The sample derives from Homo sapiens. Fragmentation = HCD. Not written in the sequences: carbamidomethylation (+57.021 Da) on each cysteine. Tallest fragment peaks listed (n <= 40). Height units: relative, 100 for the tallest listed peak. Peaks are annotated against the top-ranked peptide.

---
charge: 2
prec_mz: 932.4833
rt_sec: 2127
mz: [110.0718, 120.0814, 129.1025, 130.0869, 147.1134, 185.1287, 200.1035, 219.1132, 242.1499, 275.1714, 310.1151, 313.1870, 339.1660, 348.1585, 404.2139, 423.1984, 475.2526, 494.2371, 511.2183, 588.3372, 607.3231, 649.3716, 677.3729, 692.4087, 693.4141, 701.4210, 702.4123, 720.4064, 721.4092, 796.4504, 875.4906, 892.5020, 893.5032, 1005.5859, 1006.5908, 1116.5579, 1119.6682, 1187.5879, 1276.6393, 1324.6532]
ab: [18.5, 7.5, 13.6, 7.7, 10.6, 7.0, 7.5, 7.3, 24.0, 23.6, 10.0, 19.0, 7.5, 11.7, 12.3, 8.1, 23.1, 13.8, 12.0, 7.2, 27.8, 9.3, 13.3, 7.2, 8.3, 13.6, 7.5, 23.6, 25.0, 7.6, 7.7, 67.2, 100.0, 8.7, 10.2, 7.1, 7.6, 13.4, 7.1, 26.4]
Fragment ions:
147.1134 y1+ +K
275.1714 y3+ +GA
404.2139 y4+ +E
475.2526 y5+ +A
588.3372 y6+ +I
701.4210 y7+ +L
1116.5579 y11+
1187.5879 y12+ +A
1324.6532 y13+ +H
242.1499 b3+ +GAI
313.1870 b4+ +A
677.3729 b7+ +QVH
1276.6393 b13+
129.1025 y1-H2O+
130.0869 y1-NH3+
110.0718 immonium H
Suggested sequence: GAIAQVHAENGDLIAEGAK
P(correct): 99%
Mass error: +1.8 ppm
From protein: Dihydropyrimidinase (DPYS, Q14117)
Position in protein: 186-204
Protein's organism: Homo sapiens
Neutral mass: 1862.952 Da
Order not fixed by the main ion series: G1-I3, Q5-V6, E9-D12, G17-A18